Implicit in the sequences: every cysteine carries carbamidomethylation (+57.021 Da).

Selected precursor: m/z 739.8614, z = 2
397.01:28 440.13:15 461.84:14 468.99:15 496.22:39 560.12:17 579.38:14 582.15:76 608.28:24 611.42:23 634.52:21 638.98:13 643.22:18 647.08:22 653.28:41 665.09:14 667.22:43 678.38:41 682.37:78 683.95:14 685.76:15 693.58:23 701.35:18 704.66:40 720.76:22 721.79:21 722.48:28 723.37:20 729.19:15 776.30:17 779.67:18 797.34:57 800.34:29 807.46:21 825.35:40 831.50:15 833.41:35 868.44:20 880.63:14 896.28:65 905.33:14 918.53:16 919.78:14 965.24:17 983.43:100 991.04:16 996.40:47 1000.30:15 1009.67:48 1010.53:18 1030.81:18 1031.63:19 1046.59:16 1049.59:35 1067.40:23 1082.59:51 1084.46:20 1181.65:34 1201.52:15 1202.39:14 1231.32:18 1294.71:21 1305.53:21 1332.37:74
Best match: (pyro)-QVSVVWDAYEATK (99%)
Modified residues: cyclisation to pyroglutamate on the N-terminus; Elemental formula: C68H99N15O22; Theoretical neutral mass: 1477.7089 Da; Matched intensity: 23%; Residues whose order the peaks leave open: Q1-S3, Y9-K13
Labelled peaks: y5 611.42 | y6 682.37 | y7 797.34 | y8 983.43 | y9 1082.59 | y10 1181.65 | b5 496.22 | b8 868.44

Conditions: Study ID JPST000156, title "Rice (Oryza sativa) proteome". Sampled organism(s): Oryza sativa. Sample conditions: material: undifferentiated cultured cells; extract: tryptic digest. The digestion used trypsin. Acquisition was done on LTQ Orbitrap. Fragments were measured at unit resolution, so match them within 0.5 m/z.